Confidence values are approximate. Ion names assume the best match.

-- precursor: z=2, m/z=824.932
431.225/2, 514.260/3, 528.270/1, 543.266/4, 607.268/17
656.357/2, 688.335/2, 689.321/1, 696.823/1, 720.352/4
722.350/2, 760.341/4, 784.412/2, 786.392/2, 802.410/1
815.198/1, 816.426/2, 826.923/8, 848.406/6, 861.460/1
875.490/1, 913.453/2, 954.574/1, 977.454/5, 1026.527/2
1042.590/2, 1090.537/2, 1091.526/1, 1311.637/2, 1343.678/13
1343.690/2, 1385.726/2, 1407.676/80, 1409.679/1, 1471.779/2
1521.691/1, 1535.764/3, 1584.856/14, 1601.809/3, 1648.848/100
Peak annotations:
- 607.27: y5
- 720.35: y6
- 848.41: y7
- 977.45: y8
- 1090.54: y9
- 1407.68: y12
- 1535.76: y13
- 1042.59: b9
- 1343.69: b12
- 543.27: y5-CH4SO
- 656.36: y6-CH4SO
- 784.41: y7-CH4SO
- 913.45: y8-CH4SO
- 1343.68: y12-CH4SO
- 1648.85: prec
- 431.23: int(PGYL)
Candidate: LKPGYLEQLPGM[Oxidation]MR
Conf.: likely, 75%
Could also be: LKPGYLEQLPGMM[Oxidation]R, long shot, 20%
The doubt is over which residue is modified.
From protein: Glutathione S-transferase Mu 7 (Gstm7, Q80W21); Position in protein: 123-136; Species: Mus musculus

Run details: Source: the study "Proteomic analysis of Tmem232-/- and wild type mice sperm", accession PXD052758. Taxon: Mus musculus. Conditions of this sample: material: sperm from caudal epididymis; time: 8 weeks old; multiplexed genotypes: Tmem232 knockout and wild type. Peptides were generated by digestion with trypsin. The mass spectrometer used for acquisition was timsTOF Pro. These are deconvoluted peaks, so an ion of higher charge, the precursor included, can appear at its 1+ m/z.